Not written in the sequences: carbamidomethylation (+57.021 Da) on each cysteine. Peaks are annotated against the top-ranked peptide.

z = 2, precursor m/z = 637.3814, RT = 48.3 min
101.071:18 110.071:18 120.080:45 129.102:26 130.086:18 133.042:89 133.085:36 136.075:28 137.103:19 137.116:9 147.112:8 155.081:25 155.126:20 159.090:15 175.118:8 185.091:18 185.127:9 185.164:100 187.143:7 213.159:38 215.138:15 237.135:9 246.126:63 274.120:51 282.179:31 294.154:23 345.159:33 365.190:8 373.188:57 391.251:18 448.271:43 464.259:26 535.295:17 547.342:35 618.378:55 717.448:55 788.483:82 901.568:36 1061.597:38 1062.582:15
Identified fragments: 155.126 -> y1 +K(+8.01) | 391.251 -> y3 +HV | 448.271 -> y4 +G | 547.342 -> y5 +V | 618.378 -> y6 +A | 717.448 -> y7 +V | 788.483 -> y8 +A | 901.568 -> y9 +L | 1061.597 -> y10 +C | 213.159 -> b2 +VL | 373.188 -> b3 +C | 137.116 -> y1-H2O | 185.164 -> a2 | 185.127 -> int LA | 237.135 -> int HV | 246.126 -> int LC-CO | 274.120 -> int LC | 294.154 -> int VGH | 345.159 -> int CLA | 365.190 -> int AVGH | 110.071 -> imm H | 133.042 -> imm C(cam)
Putative peptide: VLCLAVAVGHVK(+8.01) (0.99)
Molecular formula: C51[13C]6H100N14[15N]2O14S
Error: +1.2 ppm
Matched intensity: 70%
Bond coverage: 9 of 11
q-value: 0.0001
Observed mass: 1272.748 Da
Stretches of unproven order: V1-L2, H10-V11

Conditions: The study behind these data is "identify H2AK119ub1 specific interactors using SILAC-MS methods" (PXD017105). The sample was sourced from Homo sapiens. Sample conditions: strain: HEK293T; material: nuclear extract pull-down; extract: mononucleosome pull-down, in-gel digest; bait: H2AK119ub1 mononucleosome and unmodified H2A mononucleosome mixed. The sample was digested using trypsin. Acquired on Q Exactive with HCD.